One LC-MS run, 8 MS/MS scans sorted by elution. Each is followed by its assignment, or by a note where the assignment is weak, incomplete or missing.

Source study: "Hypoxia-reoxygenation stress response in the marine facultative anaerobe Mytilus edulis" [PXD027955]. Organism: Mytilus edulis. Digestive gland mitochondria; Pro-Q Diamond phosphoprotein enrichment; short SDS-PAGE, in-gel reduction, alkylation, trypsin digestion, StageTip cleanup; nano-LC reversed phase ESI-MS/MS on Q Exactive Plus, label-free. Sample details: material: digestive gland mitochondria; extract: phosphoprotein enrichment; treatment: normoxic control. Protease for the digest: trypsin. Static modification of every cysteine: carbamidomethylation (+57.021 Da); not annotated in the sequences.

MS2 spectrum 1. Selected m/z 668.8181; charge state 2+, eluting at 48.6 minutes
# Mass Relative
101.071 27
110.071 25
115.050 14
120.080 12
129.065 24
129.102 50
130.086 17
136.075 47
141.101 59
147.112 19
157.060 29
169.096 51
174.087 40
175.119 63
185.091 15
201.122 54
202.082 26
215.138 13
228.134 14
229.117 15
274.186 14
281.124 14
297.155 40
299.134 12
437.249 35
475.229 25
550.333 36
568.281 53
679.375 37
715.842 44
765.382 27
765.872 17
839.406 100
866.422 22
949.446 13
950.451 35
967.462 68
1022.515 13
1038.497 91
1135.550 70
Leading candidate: unknown
Measured neutral mass: 1335.622 Da

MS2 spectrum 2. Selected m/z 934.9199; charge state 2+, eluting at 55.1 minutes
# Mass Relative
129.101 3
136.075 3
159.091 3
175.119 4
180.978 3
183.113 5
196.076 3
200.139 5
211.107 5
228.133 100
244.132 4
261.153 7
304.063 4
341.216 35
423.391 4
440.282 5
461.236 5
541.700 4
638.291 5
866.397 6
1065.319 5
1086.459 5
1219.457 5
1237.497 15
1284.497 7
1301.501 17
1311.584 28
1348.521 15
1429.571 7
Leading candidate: unassigned
Measured neutral mass: 1867.825 Da

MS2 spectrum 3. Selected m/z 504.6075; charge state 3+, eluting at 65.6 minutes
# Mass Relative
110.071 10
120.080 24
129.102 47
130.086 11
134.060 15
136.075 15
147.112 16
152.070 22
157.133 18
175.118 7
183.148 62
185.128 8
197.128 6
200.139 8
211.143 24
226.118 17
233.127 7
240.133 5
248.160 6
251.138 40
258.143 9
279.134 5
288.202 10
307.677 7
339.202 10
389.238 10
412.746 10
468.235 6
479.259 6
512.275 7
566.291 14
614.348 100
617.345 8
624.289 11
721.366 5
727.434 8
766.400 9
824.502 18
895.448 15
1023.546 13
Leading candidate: NLTCLLHQSNALK (0.55) or KDIENVINYYIK (0.15) or another sequence or form (0.30)
The fragments do not clearly separate these candidates.
Measured neutral mass: 1510.801 Da
Fragment annotation, assuming the first: 110.071 (imm H), 129.102 (y1-H2O), 130.086 (y1-NH3), 147.112 (y1), 200.139 (a2), 258.143 (y5-NH3 2+)

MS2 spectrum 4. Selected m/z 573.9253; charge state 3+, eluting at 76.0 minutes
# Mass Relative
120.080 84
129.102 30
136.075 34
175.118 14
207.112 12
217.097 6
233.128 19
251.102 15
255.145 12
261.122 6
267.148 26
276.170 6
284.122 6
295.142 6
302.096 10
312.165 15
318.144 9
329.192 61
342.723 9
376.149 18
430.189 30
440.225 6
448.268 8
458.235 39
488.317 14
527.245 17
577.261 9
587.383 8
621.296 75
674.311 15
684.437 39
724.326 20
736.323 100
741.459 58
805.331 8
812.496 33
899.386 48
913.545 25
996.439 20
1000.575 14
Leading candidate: none found
Measured neutral mass: 1718.754 Da

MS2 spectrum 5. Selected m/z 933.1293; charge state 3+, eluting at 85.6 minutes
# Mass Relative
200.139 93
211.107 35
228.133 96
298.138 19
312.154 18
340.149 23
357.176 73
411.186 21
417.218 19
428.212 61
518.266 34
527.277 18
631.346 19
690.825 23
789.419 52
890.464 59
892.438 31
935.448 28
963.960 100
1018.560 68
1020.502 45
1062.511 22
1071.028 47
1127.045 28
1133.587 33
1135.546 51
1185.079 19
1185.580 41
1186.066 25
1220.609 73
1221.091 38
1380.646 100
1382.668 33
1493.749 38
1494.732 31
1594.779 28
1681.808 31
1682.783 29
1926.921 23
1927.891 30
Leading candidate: no peptide assigned
Measured neutral mass: 2796.366 Da

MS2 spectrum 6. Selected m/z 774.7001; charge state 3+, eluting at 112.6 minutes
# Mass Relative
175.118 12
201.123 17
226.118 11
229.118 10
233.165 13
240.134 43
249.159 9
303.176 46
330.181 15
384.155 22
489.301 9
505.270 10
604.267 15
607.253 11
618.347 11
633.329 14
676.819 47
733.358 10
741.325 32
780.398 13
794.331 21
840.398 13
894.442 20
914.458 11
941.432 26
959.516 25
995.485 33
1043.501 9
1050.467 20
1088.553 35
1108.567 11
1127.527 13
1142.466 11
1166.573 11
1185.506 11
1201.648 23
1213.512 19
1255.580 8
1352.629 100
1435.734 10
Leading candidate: not identified
Measured neutral mass: 2321.078 Da

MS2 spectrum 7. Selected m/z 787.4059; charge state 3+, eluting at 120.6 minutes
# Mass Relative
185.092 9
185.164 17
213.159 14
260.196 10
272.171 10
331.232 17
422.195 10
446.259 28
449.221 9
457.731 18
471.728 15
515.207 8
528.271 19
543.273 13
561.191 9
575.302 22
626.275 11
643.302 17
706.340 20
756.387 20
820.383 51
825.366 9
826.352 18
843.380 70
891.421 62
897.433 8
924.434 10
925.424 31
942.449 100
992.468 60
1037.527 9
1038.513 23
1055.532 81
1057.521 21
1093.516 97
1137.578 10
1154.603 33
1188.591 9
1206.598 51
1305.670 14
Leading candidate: unidentified
Measured neutral mass: 2359.196 Da

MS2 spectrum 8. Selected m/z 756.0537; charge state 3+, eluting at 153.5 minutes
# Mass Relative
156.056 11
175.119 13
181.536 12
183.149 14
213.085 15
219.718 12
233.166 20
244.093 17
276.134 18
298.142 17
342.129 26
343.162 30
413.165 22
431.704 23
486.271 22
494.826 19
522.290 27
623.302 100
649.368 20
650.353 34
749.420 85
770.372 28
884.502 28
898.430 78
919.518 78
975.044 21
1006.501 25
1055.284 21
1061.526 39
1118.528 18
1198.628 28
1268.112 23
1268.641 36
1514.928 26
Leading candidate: unknown
Measured neutral mass: 2265.139 Da